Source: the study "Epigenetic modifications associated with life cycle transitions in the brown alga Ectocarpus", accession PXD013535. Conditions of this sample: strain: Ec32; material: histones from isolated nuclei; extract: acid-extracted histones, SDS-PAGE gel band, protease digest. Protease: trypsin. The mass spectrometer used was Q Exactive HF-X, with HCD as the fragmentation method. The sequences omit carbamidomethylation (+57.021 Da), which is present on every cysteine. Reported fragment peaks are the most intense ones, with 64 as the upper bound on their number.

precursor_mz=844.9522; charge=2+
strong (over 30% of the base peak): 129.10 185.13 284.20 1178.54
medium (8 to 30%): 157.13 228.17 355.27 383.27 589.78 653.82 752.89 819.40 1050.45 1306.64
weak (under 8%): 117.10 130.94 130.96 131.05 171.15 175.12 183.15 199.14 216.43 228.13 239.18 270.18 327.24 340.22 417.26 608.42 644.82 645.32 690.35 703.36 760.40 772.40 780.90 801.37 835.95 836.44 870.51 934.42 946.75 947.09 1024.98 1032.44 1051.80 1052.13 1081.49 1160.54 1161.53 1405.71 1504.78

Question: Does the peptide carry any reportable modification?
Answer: None to report.

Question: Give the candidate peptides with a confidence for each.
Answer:
1. AIVVKPFDEGSENRK (confidence 99%)

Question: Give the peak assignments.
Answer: y1-H2O = 129.10; a2 = 157.13; internal-VV-CO = 171.15; b2 = 185.13; internal-VV = 199.14; internal-VK = 228.17; b3 = 284.20; internal-VVK = 327.24; a4 = 355.27; b4 = 383.27; y3 = 417.26; y10++ = 589.78; b6 = 608.42; y11-H2O++ = 644.82; y11-NH3++ = 645.32; y11++ = 653.82; y6 = 690.35; y12++ = 703.36; y13++ = 752.89; y7 = 819.40; p-H2O++ = 835.95; p-NH3++ = 836.44; b8 = 870.51; y8 = 934.42; y9 = 1081.49; y10-H2O = 1160.54; y10-NH3 = 1161.53; y10 = 1178.54; y11 = 1306.64; y12 = 1405.71; y13 = 1504.78

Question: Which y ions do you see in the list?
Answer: y3, y6, y7, y8, y9, y10, y11, y12 and y13.

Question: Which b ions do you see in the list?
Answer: b2, b3, b4, b6 and b8.

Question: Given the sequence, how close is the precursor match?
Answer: Against the calculated m/z of 844.9519, the error is +0.3 ppm.

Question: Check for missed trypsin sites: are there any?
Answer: Number missed: 1, directly after R14.